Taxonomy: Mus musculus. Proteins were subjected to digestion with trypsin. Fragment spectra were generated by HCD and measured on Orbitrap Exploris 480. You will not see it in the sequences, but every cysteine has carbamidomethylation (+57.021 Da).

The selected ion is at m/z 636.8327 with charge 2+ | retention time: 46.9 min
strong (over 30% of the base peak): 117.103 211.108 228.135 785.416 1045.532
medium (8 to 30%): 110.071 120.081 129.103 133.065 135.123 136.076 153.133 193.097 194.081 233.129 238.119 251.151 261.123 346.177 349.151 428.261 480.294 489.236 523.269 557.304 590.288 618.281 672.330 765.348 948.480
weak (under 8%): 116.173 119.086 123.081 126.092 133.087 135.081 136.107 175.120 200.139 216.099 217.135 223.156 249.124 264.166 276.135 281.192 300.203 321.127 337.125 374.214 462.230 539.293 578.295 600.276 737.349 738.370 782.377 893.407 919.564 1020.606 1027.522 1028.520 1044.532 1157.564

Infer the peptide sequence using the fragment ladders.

The precursor's neutral mass is 1271.651 Da, given m/z 636.8327 and charge 2+.

For the y series, read from the C-terminus and start from water plus a proton (19.018):
y1 153.133: +134.115 = K(+6.02)
y2 281.192: +128.059 = Q
y3 428.261: +147.069 = F
y4 557.304: +129.043 = E
y5 672.330: +115.026 = D
y6 785.416: +113.086 = L/I
y7 948.480: +163.064 = Y
y8 1045.532: +97.052 = P
Last y ion to MH+: 227.13 = maybe A + R, or L/I + N, or Q + V; order not shown

Reading, N- to C-terminus: [227.13]PYLDEFQK[Label:13C(6)] (unresolved stretches are given as masses). Any L could be I.

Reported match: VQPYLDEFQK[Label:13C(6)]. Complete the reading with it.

227.13 = VQ (calculated 227.127)
The whole peptide comes to 1271.649 Da, against 1271.651 measured.

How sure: 99%
Peak assignments:
y1 153.133
y2 281.192
y3 428.261
y4 557.304
y5 672.330
y6 785.416
y7 948.480
y8 1045.532
y8^2 523.269
b2 228.135
y1-18 135.123
y1-17 136.107
y2-17 264.166
y4-18 539.293
y8-18 1027.522
y9-18^2 578.295
b2-17 211.108
a2 200.139
int(PY-28) 233.129
int(PY) 261.123
int(FQ) 276.135
int(PYLD) 489.236
int(PYLDE) 618.281
int(PYLDEF) 765.348
F immonium 120.081
Y immonium 136.076